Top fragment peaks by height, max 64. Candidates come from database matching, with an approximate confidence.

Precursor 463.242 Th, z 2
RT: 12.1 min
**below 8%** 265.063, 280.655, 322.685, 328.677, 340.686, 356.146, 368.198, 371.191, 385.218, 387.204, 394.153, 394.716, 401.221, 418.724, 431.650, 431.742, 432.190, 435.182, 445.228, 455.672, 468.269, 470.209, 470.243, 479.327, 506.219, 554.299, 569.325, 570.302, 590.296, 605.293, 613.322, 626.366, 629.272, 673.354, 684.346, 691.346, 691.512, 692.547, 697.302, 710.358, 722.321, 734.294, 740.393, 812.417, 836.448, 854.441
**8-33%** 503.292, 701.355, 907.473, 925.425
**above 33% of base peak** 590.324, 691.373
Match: AYTSTNLR
Match confidence: 0.98
Modified residues: none; Theoretical neutral mass: 924.4665 Da; Protein: fumarate hydratase (CHLRE_06g254400v5, A8HYA9); Protein positions: 187-194; Measured neutral mass: 924.469 Da; Order not shown by the fragments: T5-R8
Labelled peaks:
m/z 385.218: y3-NH3
m/z 418.724: y7-H2O²⁺
m/z 503.292: y4
m/z 506.219: b5-H2O
m/z 590.324: y5
m/z 673.354: y6-H2O
m/z 691.373: y6
m/z 854.441: y7

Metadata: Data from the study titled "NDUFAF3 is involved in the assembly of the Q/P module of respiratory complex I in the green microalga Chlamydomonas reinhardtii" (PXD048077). Sample species: Chlamydomonas reinhardtii. Proteins were proteolysed with trypsin. Mass spectrometer used: Q Exactive.